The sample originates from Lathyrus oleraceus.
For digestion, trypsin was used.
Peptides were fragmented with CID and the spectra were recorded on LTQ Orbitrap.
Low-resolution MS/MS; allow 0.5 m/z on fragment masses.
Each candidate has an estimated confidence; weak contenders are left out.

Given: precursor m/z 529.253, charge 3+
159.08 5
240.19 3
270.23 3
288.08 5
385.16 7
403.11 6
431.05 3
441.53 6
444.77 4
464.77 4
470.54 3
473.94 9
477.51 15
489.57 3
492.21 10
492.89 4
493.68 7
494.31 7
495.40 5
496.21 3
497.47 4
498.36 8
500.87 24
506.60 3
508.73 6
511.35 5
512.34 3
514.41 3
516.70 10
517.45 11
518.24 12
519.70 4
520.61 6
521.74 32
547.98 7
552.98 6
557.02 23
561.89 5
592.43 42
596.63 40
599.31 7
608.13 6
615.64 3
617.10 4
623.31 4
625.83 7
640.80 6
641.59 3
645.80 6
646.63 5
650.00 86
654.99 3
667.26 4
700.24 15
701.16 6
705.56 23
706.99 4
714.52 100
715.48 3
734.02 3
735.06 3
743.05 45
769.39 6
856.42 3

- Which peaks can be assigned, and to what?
  159.08: b_2; 288.08: b_3; 403.11: b_4; 473.94: b_5; 492.21: y_9++; 498.36: y_4; 557.02: y_10++; 592.43: y_11++; 599.31: y_5; 650.00: y_12++; 705.56: y_13-H2O++; 714.52: y_13++; 743.05: y_14++; 769.39: y_7

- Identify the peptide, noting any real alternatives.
  TGEDAETLGLTGHER (0.99)

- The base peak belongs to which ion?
  You are looking at y_13++ at m/z 714.52, which corresponds to the last 13 residues (EDAETLGLTGHER), charge 2+.

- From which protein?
  Aconitate hydratase (KIW84_024425, A0A9D4YK54, Pisum sativum), residues 826 to 840.

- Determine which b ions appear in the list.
  b2, b3, b4 and b5.